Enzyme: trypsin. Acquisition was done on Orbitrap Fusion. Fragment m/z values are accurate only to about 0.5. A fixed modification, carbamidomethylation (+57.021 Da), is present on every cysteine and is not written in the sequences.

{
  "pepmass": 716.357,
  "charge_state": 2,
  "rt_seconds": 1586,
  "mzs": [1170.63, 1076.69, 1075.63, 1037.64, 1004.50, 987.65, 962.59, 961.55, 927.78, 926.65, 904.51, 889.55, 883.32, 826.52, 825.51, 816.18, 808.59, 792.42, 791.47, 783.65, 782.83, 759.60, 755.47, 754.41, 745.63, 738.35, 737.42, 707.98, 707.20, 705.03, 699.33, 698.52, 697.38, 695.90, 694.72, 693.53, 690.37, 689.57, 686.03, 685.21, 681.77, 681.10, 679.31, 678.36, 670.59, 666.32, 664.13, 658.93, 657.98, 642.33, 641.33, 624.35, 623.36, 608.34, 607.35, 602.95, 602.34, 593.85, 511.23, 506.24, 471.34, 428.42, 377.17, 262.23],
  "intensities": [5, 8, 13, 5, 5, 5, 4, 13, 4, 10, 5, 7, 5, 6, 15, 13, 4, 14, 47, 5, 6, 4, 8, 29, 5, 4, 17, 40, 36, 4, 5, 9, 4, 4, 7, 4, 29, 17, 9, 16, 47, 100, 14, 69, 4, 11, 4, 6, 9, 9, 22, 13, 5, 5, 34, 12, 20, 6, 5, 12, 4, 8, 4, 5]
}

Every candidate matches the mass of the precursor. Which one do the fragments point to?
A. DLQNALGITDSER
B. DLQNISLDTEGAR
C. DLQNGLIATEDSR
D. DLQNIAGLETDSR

Answer: C, DLQNGLIATEDSR. Totals of matched b and y ions: 9 for A, 5 for B, 17 for C and 10 for D.

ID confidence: 0.99
Annotation:
- y2, 262.23
- y3, 377.17
- y4, 506.24
- y5, 607.35
- y6, 678.36
- y7, 791.47
- y8, 904.51
- y9, 961.55
- y10, 1075.63
- y11++, 602.34
- b4, 471.34
- b6, 641.33
- b7, 754.41
- b8, 825.51
- b9, 926.65
- b11, 1170.63
- b5-NH3, 511.23
- b6-H2O, 623.36
- b6-NH3, 624.35
- b7-NH3, 737.42
- b8-NH3, 808.59
- b10-H2O, 1037.64
- prec-H2O++, 707.20
- y5 isotope, 608.34
- b6 isotope, 642.33
- y6 isotope, 679.31
- b7-NH3 isotope, 738.35
- b7 isotope, 755.47
- y7 isotope, 792.42
- b8 isotope, 826.52
- b9 isotope, 927.78
- y9 isotope, 962.59
- y10 isotope, 1076.69